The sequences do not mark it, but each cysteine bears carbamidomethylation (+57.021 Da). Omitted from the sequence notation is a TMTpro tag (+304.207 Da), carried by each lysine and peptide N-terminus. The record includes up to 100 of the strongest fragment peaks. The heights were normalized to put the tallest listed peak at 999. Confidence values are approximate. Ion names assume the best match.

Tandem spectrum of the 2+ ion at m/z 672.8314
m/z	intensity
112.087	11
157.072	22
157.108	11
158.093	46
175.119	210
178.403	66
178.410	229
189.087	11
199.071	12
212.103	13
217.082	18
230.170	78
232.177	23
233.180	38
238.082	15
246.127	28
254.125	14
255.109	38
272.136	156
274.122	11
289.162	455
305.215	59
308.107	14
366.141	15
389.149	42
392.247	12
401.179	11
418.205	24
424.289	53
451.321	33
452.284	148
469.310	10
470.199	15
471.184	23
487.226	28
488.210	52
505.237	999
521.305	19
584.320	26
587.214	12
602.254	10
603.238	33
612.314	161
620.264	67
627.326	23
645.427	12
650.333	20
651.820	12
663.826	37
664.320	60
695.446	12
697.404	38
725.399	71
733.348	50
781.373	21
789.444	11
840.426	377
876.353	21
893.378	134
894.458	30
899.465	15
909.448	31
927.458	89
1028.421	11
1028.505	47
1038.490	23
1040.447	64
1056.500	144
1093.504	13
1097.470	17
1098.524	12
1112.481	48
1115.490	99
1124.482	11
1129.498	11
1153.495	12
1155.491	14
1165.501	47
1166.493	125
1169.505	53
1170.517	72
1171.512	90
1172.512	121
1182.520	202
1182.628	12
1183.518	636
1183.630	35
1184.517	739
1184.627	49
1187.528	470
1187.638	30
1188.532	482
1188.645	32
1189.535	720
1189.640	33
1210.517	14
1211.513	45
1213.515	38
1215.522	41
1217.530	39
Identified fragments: y1 = 175.119 | y2 = 289.162 | y3 = 418.205 | y4 = 505.237 | y5 = 620.264 | y6 = 733.348 | y7 = 893.378 | b1 = 452.284 | b2 = 612.314 | b3 = 725.399 | b4 = 840.426 | b5 = 927.458 | b6 = 1056.500 | y1-H2O = 157.108 | y1-NH3 = 158.093 | y2-NH3 = 272.136 | y3-NH3 = 401.179 | y4-H2O = 487.226 | y4-NH3 = 488.210 | y5-H2O = 602.254 | y5-NH3 = 603.238 | y7-NH3 = 876.353 | b5-H2O = 909.448 | b6-H2O = 1038.490 | a1 = 424.289 | a2 = 584.320 | a3 = 697.404 | a5 = 899.465 | a6 = 1028.505 | prec-H2O²⁺ = 663.826 | prec-NH3²⁺ = 664.320 | CID internal = 389.149 | imm(R-NH3) = 112.087 | cleaved tag = 305.215
Best hit: FCIDSENR
Match confidence: 0.99
Formula: C50[13C]7H90N14[15N]2O19S
Calculated mass: 1343.6464 Da
Matched intensity: 41%
Bond coverage: 7 of 7
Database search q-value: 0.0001
Protein: Serine/threonine-protein kinase 38-like (STK38L, Q9Y2H1)
Position in protein: 361-368
Observed mass: 1343.648 Da

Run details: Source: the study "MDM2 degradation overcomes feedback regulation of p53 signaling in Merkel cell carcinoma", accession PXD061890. Origin (species): Homo sapiens. The proteins underwent trypsin digestion. The fragmentation method was HCD, and the measurements were made on Orbitrap Fusion Lumos.